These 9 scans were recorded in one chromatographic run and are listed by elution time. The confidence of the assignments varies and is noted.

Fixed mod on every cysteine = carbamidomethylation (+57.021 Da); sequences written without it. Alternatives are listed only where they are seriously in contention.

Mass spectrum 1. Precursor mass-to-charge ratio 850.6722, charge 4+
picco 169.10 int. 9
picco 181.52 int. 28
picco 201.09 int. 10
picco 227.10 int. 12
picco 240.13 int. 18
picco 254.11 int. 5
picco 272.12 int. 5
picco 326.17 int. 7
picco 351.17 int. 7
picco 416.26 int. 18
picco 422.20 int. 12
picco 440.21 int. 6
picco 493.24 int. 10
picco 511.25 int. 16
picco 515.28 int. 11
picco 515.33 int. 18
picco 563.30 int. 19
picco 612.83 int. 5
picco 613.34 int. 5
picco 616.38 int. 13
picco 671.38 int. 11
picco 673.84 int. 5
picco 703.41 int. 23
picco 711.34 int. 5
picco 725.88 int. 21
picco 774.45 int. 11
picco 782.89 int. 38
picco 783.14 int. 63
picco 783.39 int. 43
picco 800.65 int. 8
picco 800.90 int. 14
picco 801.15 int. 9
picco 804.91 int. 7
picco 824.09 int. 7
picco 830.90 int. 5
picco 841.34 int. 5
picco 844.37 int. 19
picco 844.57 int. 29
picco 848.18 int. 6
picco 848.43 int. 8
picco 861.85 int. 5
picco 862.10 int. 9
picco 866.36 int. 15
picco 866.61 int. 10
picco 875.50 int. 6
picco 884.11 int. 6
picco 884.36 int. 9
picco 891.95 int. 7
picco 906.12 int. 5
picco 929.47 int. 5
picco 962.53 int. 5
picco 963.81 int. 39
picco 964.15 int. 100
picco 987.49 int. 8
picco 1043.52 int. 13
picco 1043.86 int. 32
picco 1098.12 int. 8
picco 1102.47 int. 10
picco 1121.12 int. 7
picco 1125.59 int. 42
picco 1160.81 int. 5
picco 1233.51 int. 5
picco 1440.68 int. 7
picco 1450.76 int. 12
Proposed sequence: EAAPAAPAPERVEGEAASSSAPEVPVEEPGKGANK
Posterior probability: 90%
Fragment matches: 201.09 (b(2)); 240.13 (internal AAP); 254.11 (b(3)-H2O); 272.12 (b(3)); 326.17 (internal PEV); 351.17 (b(4)-H2O); 422.20 (b(5)-H2O); 440.21 (b(5)); 493.24 (b(6)-H2O); 511.25 (b(6)); 563.30 (y(11)(2+)); 612.83 (y(12)(2+)); 613.34 (y(12)(2+) 13C); 671.38 (y(7)); 673.84 (b(14)(2+)); 725.88 (y(14)(2+)); 782.89 (y(32)(4+)); 783.14 (y(32)(4+) 13C); 783.39 (y(8)-NH3); 800.65 (y(33)(4+)); 800.90 (y(33)(4+) 13C); 801.15 (y(33)(4+) 13C2); 804.91 (y(16)(2+)); 848.43 (y(17)(2+)); 891.95 (y(18)(2+)); 929.47 (y(9)); 963.81 (y(29)(3+)); 964.15 (y(29)(3+) 13C); 987.49 (y(30)(3+)); 1043.52 (y(32)(3+)); 1043.86 (y(32)(3+) 13C); 1125.59 (y(11)); 1450.76 (y(14))
Probable co-eluting peptide: KVTADPMDEDMPSPPARHEPM(+15.99)DHDMSDNESTASTVAVAR, 5+, precursor 851.58. Ions: 416.26 (y(4)); 515.28 (b(5)); 515.33 (y(5)); 616.38 (y(6)); 703.41 (y(7)); 774.45 (y(8)); 875.50 (y(9)); 962.53 (y(10)); 1102.47 (b(10)); 1233.51 (b(11))

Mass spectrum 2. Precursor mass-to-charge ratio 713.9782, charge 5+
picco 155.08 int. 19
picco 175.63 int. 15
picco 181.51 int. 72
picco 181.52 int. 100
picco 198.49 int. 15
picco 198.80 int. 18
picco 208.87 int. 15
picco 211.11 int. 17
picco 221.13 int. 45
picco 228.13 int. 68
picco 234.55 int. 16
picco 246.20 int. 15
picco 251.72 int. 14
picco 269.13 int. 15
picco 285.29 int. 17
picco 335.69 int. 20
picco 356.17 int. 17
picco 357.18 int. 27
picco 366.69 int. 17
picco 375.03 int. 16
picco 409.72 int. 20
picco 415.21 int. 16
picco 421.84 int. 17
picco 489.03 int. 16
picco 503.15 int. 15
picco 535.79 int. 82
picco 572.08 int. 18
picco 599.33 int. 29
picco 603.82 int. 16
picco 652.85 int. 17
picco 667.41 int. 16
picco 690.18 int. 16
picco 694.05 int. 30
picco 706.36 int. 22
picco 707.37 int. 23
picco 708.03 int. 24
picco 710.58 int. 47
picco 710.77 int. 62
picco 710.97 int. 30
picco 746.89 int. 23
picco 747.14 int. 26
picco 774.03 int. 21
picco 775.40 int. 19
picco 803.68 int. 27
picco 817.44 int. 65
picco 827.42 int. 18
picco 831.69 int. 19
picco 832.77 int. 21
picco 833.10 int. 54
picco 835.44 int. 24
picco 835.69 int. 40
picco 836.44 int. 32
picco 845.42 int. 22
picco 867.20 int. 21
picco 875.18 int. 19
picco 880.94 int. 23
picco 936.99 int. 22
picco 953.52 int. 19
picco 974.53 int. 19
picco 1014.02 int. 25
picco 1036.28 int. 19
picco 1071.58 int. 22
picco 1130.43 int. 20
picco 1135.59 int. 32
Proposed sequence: VQELLDQKHNVVILANHQTEADPGVFAHMLAK
Posterior probability: 90%
Fragment matches: 211.11 (b(2)-NH3); 228.13 (b(2)); 335.69 (y(6)(2+)); 356.17 (internal FAH); 357.18 (b(3)); 535.79 (y(10)(2+)); 599.33 (y(5)); 652.85 (b(11)(2+)); 694.05 (b(18)(3+)); 710.58 (precursor-NH3(5+)); 710.77 (precursor-NH3(5+) 13C); 710.97 (precursor-NH3(5+) 13C2); 817.44 (y(7)); 832.77 (b(22)(3+)); 833.10 (b(22)(3+) 13C)

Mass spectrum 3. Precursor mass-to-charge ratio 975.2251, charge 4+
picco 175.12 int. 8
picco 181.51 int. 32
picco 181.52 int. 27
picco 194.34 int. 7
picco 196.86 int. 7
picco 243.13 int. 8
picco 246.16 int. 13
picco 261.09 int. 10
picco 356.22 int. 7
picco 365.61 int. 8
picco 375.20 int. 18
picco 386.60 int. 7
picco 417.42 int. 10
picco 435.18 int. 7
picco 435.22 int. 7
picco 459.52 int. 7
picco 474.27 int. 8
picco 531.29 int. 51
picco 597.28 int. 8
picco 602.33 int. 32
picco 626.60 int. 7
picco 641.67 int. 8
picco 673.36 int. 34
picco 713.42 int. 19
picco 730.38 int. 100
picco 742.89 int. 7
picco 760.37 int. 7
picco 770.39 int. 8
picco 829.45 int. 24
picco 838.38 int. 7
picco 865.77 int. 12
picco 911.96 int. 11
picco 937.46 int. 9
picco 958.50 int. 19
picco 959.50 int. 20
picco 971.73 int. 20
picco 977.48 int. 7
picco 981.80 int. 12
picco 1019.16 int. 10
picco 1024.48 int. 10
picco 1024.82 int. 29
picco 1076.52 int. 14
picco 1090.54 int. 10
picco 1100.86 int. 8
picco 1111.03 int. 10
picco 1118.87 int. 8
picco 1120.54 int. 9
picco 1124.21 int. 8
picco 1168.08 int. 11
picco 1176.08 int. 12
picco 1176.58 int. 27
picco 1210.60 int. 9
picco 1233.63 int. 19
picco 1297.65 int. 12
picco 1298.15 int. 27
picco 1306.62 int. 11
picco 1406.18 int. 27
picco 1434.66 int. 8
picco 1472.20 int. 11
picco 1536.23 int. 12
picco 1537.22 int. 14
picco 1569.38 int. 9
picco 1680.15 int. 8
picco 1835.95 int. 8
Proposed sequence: KTAIVAEPSECKPAGGPQVDDSLLETDMEVGAAGVEAR
Posterior probability: 90%
Fragment matches: 175.12 (y(1)); 243.13 (internal LE); 246.16 (y(2)); 261.09 (internal ME); 356.22 (internal LLE); 375.20 (y(3)); 474.27 (y(4)); 531.29 (y(5)); 602.33 (y(6)); 673.36 (y(7)); 713.42 (b(7)); 730.38 (y(8)); 829.45 (y(9)); 958.50 (y(10)); 959.50 (y(10) 13C); 1111.03 (b(22)-NH3(2+)); 1176.08 (b(23)(2+)); 1176.58 (b(23)(2+) 13C); 1297.65 (b(12)-NH3); 1434.66 (y(14))

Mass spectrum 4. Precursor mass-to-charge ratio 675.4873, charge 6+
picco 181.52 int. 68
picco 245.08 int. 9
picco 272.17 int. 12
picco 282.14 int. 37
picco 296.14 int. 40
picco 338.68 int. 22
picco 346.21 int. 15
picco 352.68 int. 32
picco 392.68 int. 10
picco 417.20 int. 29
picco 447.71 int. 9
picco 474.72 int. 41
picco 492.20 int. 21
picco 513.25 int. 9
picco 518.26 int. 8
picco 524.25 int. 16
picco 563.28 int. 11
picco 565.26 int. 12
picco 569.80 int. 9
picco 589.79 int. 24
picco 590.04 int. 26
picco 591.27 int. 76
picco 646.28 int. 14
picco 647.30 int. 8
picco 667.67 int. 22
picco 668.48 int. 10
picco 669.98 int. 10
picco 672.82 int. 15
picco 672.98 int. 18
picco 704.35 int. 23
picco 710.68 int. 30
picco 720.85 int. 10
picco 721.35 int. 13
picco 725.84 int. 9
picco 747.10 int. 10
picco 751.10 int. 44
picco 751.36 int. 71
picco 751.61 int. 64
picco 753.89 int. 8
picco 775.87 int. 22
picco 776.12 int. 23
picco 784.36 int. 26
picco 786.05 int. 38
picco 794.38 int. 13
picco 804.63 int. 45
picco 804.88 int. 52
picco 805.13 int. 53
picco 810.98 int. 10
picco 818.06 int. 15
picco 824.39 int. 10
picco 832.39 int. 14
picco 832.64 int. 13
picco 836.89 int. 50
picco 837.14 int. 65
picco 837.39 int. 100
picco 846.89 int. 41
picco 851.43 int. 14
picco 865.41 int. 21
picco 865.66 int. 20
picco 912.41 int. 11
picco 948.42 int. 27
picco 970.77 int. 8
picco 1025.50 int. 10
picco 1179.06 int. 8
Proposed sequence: PPHCVIEDVTDKWDPEEGDKLFGNMLIQHEGDAQK
Posterior probability: 99%
Fragment matches: 296.14 (b(5)(2+)); 346.21 (y(3)); 352.68 (b(6)(2+)); 392.68 (y(7)(2+)); 417.20 (b(7)(2+)); 447.71 (y(8)-H2O(2+)); 474.72 (b(8)(2+)); 492.20 (b(4)); 513.25 (y(9)(2+)); 518.26 (y(5)); 524.25 (b(9)(2+)); 563.28 (a(5)); 569.80 (y(10)(2+)); 591.27 (b(5)); 647.30 (y(6)); 667.67 (y(18)(3+)); 704.35 (b(6)); 710.68 (y(19)(3+)); 720.85 (y(13)(2+)); 721.35 (y(13)(2+) 13C); 784.36 (y(7)); 786.05 (y(21)(3+)); 794.38 (y(14)(2+)); 824.39 (y(22)(3+)); 846.89 (b(14)(2+)); 912.41 (y(8)); 948.42 (b(8)); 970.77 (b(25)(3+)); 1025.50 (y(9))

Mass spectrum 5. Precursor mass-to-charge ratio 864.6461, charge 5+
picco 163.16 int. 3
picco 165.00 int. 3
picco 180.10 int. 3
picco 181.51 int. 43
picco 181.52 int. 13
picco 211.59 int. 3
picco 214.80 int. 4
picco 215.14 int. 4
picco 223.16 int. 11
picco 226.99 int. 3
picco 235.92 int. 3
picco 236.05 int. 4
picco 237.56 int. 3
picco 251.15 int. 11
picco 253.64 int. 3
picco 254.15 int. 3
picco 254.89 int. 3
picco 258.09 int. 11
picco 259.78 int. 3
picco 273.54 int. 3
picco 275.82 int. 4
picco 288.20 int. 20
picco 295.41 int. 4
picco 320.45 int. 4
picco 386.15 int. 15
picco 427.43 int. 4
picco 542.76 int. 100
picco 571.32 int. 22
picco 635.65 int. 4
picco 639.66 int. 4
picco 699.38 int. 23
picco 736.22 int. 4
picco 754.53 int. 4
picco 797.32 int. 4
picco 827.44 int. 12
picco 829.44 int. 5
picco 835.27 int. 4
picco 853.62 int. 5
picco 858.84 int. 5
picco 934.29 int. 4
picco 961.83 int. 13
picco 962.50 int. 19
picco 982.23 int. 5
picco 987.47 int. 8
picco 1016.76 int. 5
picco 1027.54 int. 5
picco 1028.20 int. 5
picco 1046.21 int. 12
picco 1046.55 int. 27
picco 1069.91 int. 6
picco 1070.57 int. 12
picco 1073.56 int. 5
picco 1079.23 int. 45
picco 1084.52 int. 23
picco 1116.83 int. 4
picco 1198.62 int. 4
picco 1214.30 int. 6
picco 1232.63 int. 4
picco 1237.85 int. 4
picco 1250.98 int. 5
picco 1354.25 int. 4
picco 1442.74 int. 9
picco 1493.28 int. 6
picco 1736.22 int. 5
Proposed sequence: HIIQVYDIEGHAGPQLLNDVYTVHVAPVGVPCQGAPADLR
Posterior probability: 60%
Lower-ranked matches: another sequence or form (confidence 40%)
Fragment matches: 223.16 (a(2)); 251.15 (b(2)); 254.15 (internal PVG); 258.09 (internal PC); 288.20 (y(2)); 386.15 (internal PCQ); 542.76 (y(10)(2+)); 571.32 (y(5)); 699.38 (y(7)); 827.44 (y(8)); 961.83 (b(26)(3+)); 987.47 (y(9)); 1046.21 (b(29)(3+)); 1046.55 (b(29)(3+) 13C); 1079.23 (b(30)(3+)); 1084.52 (y(10))

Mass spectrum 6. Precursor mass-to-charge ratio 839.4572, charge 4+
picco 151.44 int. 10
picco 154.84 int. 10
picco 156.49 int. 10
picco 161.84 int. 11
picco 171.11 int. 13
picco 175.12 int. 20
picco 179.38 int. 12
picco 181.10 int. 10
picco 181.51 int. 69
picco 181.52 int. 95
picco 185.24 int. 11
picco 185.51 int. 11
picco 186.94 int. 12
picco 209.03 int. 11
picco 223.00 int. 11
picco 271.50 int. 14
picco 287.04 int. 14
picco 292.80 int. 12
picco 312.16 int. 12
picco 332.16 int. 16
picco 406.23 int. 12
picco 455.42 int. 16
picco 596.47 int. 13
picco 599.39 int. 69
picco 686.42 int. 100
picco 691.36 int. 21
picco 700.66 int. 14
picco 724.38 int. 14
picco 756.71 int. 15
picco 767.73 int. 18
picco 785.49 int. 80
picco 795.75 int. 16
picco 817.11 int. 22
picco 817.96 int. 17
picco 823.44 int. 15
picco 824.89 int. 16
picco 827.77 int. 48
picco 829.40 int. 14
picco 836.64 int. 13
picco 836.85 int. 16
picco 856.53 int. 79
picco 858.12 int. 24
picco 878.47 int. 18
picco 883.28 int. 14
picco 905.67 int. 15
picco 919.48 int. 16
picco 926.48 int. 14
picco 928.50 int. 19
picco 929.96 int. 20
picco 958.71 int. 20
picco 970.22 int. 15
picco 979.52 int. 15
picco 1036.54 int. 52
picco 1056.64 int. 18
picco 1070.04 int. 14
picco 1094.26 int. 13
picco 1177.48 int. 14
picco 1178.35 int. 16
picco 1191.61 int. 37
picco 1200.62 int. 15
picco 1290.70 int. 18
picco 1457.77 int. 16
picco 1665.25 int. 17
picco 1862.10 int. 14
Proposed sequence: LKPPFPAGVGLYGCPTTVTNVETVAVSPTILR
Posterior probability: 90%
Fragment matches: 175.12 (y(1)); 599.39 (y(5)); 686.42 (y(6)); 785.49 (y(7)); 856.53 (y(8)); 919.48 (b(18)-H2O(2+)); 928.50 (b(18)(2+)); 1056.64 (y(10)); 1191.61 (b(23)-H2O(2+)); 1200.62 (b(23)(2+)); 1457.77 (b(14))

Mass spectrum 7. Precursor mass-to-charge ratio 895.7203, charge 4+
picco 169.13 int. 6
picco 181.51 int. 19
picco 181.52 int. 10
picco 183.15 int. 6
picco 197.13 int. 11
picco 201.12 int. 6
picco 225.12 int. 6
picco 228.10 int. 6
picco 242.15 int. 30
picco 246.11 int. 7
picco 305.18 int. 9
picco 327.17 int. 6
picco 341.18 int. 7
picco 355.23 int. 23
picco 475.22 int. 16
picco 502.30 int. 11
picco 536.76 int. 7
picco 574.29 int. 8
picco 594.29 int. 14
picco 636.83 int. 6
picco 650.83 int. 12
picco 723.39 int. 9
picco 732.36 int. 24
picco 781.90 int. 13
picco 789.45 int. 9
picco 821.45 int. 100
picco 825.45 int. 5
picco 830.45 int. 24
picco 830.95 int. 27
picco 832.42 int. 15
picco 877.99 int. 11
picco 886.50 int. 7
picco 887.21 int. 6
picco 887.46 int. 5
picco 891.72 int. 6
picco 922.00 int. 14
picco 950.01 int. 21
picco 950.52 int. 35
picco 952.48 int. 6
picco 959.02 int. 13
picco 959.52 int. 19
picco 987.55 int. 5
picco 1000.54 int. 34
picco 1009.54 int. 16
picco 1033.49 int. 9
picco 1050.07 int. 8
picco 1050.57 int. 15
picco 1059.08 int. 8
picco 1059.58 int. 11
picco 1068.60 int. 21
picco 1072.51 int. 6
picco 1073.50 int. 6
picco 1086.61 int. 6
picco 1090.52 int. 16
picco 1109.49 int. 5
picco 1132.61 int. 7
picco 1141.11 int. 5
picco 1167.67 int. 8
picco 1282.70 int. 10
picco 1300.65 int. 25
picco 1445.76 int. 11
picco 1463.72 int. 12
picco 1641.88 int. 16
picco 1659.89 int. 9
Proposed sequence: LQLFGGSDNTGPLYVTGSIPVYDVVTPGQSIVSAK
Posterior probability: 90%
Fragment matches: 169.13 (internal PV-CO); 197.13 (internal PV); 201.12 (y(2)-NH3); 225.12 (b(2)-NH3); 228.10 (internal TGS-H2O); 242.15 (b(2)); 246.11 (internal TGS); 305.18 (y(3)); 355.23 (b(3)); 475.22 (internal PVYD); 502.30 (b(4)); 574.29 (internal PVYDV); 723.39 (y(14)-H2O(2+)); 789.45 (y(8)); 821.45 (y(16)-H2O(2+)); 830.45 (y(16)(2+)); 830.95 (y(16)(2+) 13C); 877.99 (y(17)-H2O(2+)); 886.50 (y(9)); 922.00 (y(18)-NH3(2+)); 950.01 (y(19)-H2O(2+)); 950.52 (y(19)-NH3(2+)); 959.02 (y(19)(2+)); 959.52 (y(19)(2+) 13C); 987.55 (y(10)); 1000.54 (y(20)-H2O(2+)); 1009.54 (y(20)(2+)); 1033.49 (b(10)); 1050.07 (y(21)-H2O(2+)); 1050.57 (y(21)-NH3(2+)); 1059.08 (y(21)(2+)); 1059.58 (y(21)(2+) 13C); 1068.60 (y(11)-H2O); 1072.51 (b(11)-H2O); 1073.50 (b(11)-NH3); 1086.61 (y(11)); 1090.52 (b(11)); 1167.67 (y(12)-H2O); 1282.70 (y(13)-H2O); 1300.65 (b(13)); 1445.76 (y(14)-H2O); 1463.72 (b(14)); 1641.88 (y(16)-H2O); 1659.89 (y(16))

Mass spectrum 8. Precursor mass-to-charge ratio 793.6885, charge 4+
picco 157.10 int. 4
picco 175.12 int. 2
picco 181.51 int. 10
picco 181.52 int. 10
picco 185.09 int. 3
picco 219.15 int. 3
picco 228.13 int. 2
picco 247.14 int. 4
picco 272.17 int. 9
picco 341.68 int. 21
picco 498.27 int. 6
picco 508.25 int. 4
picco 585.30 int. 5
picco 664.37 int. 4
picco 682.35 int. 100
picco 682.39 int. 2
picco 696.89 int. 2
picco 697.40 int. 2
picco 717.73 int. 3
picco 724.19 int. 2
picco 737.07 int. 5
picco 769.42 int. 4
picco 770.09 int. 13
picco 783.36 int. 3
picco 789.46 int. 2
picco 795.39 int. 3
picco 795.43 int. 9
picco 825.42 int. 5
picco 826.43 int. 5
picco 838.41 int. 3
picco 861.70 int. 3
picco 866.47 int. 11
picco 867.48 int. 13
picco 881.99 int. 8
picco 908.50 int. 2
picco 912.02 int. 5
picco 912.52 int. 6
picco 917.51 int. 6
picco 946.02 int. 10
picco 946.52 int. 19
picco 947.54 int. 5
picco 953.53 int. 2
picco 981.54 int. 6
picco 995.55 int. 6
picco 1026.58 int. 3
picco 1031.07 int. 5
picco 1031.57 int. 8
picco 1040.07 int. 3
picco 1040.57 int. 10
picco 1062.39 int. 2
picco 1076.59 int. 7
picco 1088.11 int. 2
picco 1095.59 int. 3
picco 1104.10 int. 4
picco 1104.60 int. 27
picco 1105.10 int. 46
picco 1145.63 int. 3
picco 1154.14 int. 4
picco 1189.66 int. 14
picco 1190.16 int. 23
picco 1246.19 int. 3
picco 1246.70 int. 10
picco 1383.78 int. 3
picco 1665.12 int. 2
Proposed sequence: FVAPPGQQPPLVGVLHALAGEAGVALPSPEPR
Posterior probability: 90%
Fragment matches: 175.12 (y(1)); 219.15 (a(2)); 228.13 (internal AGV); 247.14 (b(2)); 272.17 (y(2)); 341.68 (y(6)(2+)); 498.27 (y(4)); 508.25 (internal PPGQQ); 585.30 (y(5)); 682.35 (y(6)); 795.43 (y(7)); 825.42 (b(8)); 866.47 (y(8)); 1031.07 (b(21)-H2O(2+)); 1031.57 (b(21)-H2O(2+) 13C); 1040.07 (b(21)(2+)); 1095.59 (b(23)-NH3(2+)); 1104.10 (b(23)(2+))

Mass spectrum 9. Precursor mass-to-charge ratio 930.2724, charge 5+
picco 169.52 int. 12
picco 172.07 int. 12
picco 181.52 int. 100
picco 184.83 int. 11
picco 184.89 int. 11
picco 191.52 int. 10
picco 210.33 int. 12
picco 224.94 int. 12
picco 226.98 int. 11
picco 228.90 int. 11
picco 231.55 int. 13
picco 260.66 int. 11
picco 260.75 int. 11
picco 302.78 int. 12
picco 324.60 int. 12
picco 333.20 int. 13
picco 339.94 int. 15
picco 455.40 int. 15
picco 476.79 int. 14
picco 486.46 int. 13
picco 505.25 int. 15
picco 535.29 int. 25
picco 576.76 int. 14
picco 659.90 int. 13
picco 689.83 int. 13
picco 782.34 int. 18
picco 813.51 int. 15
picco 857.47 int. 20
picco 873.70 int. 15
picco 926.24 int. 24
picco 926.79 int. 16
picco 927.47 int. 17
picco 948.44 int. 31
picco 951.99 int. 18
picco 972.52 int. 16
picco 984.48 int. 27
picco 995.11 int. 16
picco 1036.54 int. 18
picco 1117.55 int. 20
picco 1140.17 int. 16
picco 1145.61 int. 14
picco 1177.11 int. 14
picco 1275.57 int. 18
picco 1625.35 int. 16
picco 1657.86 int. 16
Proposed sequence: (-17.03)-QCALHNLQPTEYFLMKTIQLYEMVVVRHGLMTVGQPFSGK
Posterior probability: 60%
Lower-ranked matches: another sequence or form (confidence 40%)
Fragment matches: 535.29 (y(5)); 948.44 (b(8)); 1036.54 (y(19)(2+)); 1275.57 (b(11))

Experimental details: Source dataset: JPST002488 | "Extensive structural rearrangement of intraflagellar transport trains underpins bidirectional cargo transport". Species of origin: Chlamydomonas reinhardtii. The proteins underwent trypsin digestion. Recorded on Orbitrap Eclipse.